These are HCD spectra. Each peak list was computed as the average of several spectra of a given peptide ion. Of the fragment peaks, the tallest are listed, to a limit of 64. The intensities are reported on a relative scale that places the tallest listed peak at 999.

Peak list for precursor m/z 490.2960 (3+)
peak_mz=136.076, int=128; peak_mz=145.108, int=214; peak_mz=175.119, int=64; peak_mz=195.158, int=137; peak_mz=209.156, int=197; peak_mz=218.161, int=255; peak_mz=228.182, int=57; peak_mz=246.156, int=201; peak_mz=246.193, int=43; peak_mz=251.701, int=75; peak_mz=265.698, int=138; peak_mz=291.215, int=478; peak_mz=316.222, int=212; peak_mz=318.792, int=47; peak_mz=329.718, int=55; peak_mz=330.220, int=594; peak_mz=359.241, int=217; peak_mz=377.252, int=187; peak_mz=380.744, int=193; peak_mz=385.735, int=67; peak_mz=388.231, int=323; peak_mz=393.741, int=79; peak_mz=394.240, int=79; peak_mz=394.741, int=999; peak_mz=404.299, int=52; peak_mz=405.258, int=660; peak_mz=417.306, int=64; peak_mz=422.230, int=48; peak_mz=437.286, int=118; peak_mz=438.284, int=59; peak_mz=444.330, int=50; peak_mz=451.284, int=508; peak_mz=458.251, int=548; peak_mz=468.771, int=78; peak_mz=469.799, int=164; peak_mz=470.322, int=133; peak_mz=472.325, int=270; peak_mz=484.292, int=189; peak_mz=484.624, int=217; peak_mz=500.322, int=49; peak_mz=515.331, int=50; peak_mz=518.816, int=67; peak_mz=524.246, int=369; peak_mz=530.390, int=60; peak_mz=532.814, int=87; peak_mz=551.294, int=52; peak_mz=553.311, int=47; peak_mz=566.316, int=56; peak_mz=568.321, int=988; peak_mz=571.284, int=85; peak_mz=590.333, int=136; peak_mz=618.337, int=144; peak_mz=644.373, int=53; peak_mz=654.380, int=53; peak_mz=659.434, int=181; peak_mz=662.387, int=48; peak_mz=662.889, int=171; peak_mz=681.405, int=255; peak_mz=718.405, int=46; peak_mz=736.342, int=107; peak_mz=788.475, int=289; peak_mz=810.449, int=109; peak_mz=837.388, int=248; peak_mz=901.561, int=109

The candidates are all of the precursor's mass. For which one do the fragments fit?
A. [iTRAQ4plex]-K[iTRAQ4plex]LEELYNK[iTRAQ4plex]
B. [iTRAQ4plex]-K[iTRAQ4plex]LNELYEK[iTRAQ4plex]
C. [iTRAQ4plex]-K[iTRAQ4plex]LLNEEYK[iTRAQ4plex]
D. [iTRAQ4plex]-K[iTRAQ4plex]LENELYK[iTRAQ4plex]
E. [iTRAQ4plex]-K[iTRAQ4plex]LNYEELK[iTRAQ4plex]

(A)
Matches among the b and y ions: 16 for A, 5 for B, 5 for C, 8 for D and 8 for E.

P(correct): 0.99
Assignments: 394.741 = b4++, 568.321 = y3, 405.258 = y2, 330.220 = b3++, 451.284 = b5++, 291.215 = y1, 388.231 = y2-NH3, 788.475 = b4, 681.405 = y4, 484.624 = parent-NH3+++, 145.108 = whole tag, 209.156 = b1++, 484.292 = parent-H2O+++, 659.434 = b3, 265.698 = b2++, 136.076 = immonium Y, 901.561 = b5, 810.449 = y5, 532.814 = b6++, 385.735 = b4-H2O++, 417.306 = b1, 530.390 = b2, 551.294 = y3-NH3